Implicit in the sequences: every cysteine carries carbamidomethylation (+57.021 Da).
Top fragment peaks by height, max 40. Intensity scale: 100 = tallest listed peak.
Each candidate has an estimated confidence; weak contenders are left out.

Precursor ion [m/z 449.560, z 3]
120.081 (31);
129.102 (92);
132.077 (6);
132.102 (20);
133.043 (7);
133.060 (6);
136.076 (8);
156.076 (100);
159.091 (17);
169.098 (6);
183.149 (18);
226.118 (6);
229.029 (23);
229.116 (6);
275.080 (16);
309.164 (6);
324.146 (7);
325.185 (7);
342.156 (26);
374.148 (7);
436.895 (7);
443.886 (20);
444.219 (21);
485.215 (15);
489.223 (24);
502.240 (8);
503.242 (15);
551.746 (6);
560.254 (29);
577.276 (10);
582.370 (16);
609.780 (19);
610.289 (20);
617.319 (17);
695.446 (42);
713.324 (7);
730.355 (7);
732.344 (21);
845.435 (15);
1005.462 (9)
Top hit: KVNCLDKFWH
Chance of being right: 99%
Modified residues: only the fixed ones | Monoisotopic mass: 1345.6601 Da | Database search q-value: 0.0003 | From protein: LIM and SH3 domain protein 1 (LASP1, Q14847) | Protein's organism: Homo sapiens | Order taken from the database: none
Peak identities: {"y1+": 156.076, "y2+": 342.156, "y3+": 489.223, "y4+": 617.319, "y4++": 309.164, "y5+": 732.344, "y6+": 845.435, "y7+": 1005.462, "y7++": 503.242, "y8++": 560.254, "y9++": 609.780, "b4+": 502.240, "b6+": 730.355, "y2-H2O+": 324.146, "y8-NH3++": 551.746, "b3-NH3+": 325.185, "b4-NH3+": 485.215, "b6-NH3+": 713.324, "precursor-NH3+++": 443.886, "int(LD)": 229.116, "int(NC)": 275.080, "int(VNC)": 374.148, "int(DKFW)": 577.276, "Imm-F": 120.081, "Imm-C(cam)": 133.043, "Imm-W": 159.091, "precursor-NH3+++ 13C": 444.219}

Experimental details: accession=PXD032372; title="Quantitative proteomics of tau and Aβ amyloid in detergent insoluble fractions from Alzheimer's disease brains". Origin (species): Homo sapiens. Protein cleavage by Lys-N. Instrument: Orbitrap Eclipse, HCD.